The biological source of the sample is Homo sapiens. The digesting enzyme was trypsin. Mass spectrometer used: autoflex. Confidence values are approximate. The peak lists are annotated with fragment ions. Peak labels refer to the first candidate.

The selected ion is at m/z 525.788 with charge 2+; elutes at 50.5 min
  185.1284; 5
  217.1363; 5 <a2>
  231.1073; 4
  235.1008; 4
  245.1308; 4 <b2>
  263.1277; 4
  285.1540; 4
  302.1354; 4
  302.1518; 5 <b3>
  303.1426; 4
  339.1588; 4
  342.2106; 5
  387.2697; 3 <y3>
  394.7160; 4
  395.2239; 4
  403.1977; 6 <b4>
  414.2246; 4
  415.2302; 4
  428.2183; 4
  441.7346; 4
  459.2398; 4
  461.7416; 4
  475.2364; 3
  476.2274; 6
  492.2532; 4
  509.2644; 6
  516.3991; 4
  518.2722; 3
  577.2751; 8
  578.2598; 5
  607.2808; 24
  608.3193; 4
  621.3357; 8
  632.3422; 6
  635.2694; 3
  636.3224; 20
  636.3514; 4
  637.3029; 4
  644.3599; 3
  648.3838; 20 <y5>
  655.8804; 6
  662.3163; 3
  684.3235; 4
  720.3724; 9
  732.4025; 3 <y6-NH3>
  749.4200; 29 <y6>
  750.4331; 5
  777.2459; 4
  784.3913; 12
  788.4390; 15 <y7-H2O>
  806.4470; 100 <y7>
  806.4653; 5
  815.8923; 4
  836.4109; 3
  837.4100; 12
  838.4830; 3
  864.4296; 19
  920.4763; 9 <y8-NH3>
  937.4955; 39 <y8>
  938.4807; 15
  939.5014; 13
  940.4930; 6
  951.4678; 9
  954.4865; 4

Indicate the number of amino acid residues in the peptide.
9 residues long.

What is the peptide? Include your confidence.
- LMGTFNVIR	98%